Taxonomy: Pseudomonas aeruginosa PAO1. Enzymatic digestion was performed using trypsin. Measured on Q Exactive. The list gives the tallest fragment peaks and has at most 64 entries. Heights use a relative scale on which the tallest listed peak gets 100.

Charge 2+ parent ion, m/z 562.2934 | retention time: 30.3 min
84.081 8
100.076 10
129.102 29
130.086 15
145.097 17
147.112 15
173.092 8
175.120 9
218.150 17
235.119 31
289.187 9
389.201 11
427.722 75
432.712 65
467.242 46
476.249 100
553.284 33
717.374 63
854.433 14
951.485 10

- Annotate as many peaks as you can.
  147.112,y1 +K
218.150,y2 +A
289.187,y3 +A
717.374,y7
854.433,y8 +H
427.722,y8^2
951.485,y9 +P
476.249,y9^2
173.092,b2 +AT
129.102,y1-H2O
130.086,y1-NH3
467.242,y9-H2O^2
145.097,a2
553.284,precursor-H2O^2
235.119,int(PH)
84.081,immonium K-NH3

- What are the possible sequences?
  ATPHGEIEAAK
How sure: 99%

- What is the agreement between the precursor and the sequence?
  +4.7 ppm, based on a calculated m/z of 562.2907.

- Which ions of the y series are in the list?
  y1, y2, y3, y7, y8 and y9.

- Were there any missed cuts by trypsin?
  No missed cleavages.

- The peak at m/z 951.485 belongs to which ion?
  The ion y9 gives the peak at m/z 951.485; it corresponds to the last 9 residues (PHGEIEAAK), charge 1+.